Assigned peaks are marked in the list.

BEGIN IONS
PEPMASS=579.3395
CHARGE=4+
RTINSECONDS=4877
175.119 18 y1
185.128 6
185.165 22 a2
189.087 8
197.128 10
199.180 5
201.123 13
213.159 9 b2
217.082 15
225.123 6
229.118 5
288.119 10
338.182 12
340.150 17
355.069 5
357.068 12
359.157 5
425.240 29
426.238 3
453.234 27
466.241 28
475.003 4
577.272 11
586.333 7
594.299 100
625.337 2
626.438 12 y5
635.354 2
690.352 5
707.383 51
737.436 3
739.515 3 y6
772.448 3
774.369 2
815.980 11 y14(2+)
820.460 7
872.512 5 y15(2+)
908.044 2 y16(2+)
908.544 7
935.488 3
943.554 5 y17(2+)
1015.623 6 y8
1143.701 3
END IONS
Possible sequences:
1) VLSEAAISASLEKFEIPLKIR - 0.90
Modifications: none; Formula: C106H180N26O31; Protein: Fatty acid CoA ligase Acsl3 (Acsl3, Q9CZW4); Residues whose order the peaks leave open: V1-L2, S3-E4, S8-K13, F14-E15, P17-I20

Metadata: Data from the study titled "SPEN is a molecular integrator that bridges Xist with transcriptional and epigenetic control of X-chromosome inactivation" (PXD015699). Derived from Mus musculus. Conditions of this sample: material: nuclear extract; extract: GFP-trap immunoprecipitate. Protease for the digest: trypsin. Spectra were acquired by HCD fragmentation; the instrument was Q Exactive HF-X.